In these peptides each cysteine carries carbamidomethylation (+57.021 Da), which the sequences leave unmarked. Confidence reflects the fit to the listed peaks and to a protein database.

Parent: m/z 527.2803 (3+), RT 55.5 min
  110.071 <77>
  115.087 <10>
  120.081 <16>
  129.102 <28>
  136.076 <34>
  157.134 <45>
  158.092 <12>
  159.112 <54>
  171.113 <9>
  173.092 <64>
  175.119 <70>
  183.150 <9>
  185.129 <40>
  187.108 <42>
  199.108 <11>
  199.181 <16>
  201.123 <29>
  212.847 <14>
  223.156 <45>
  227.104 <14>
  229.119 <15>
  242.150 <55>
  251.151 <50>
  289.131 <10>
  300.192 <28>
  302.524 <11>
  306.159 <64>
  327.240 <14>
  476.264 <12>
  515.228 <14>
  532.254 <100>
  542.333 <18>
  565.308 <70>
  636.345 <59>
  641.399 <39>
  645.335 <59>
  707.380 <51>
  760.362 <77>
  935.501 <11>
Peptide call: HIAATAAAIDLPEMR
Est. probability: 99%
Competing matches: n/a
PTMs: none
Molecular formula: C68H114N20O21S
Calculated mass: 1578.8188 Da
Precursor mass error: +0.2 ppm
Bond coverage: 9 of 14
Measured neutral mass: 1578.819 Da
Interpreted peaks:
175.12 → y1
306.16 → y2
532.25 → y4
645.34 → y5
760.36 → y6
251.15 → b2
565.31 → b6
636.35 → b7
707.38 → b8
935.50 → b10
158.09 → y1-17
289.13 → y2-17
515.23 → y4-17
476.26 → b5-18
223.16 → a2
157.13 → internal IA-28
173.09 → internal AT
185.13 → internal IA
199.11 → internal PE-28
201.12 → internal ID-28
227.10 → internal PE
229.12 → internal ID
110.07 → Imm-H

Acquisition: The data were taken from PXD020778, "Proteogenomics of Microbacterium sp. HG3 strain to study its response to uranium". Material from Microbacterium sp. was analysed. Sample details: strain: HG3. Digestion protease: trypsin. Acquisition instrument: Q Exactive HF.